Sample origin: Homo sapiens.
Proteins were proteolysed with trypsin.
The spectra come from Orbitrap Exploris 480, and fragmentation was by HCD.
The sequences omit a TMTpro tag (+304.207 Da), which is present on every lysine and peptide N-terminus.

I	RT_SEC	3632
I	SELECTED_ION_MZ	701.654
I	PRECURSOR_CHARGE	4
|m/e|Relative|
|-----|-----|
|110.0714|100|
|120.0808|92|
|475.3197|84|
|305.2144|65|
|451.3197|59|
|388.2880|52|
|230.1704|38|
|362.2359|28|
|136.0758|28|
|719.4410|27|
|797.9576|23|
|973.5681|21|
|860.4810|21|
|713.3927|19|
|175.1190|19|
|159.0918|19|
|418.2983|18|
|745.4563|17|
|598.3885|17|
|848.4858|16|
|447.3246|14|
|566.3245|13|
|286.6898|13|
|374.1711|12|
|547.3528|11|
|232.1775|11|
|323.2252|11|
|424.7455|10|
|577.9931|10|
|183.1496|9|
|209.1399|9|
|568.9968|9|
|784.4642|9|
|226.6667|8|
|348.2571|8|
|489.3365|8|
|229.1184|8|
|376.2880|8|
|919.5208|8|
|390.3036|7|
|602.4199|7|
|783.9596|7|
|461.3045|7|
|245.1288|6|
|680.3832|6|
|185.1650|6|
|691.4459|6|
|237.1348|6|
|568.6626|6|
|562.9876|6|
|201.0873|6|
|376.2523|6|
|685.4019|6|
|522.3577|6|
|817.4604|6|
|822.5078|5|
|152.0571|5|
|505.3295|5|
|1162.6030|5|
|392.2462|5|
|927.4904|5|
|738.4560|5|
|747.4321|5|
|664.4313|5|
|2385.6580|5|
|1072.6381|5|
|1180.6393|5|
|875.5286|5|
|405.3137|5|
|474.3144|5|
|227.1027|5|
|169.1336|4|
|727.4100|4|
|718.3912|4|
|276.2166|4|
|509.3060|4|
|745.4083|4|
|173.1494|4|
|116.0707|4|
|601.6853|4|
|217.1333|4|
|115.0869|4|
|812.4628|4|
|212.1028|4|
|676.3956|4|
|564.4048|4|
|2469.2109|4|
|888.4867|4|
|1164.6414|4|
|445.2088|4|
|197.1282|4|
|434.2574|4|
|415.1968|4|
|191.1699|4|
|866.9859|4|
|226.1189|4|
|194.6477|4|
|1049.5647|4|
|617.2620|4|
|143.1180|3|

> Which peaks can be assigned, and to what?
y1 451.3197; y2 598.3885; y3 745.4563; y4 860.4810; y5 973.5681; y6 1072.6381; b1 362.2359; b2 475.3197; b4 719.4410; b5 848.4858; b6 919.5208; b8 1162.6030; b9 2+ 797.9576; b10 3+ 577.9931; a2 447.3246; a4 691.4459; internal EA 201.0873; internal HV-CO 209.1399; internal PF-CO 217.1333; internal ID 229.1184; internal HV 237.1348; internal PF 245.1288; internal PFE 374.1711; internal PFEA 445.2088; internal NK 547.3528; internal ENK 676.3956; internal AENK 747.4321; H immonium 110.0714; F immonium 120.0808; whole tag 305.2144

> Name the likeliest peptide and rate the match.
GLPFEAENKHVIDFFK (0.99)

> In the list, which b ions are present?
b1, b2, b4, b5, b6, b8, b9 and b10.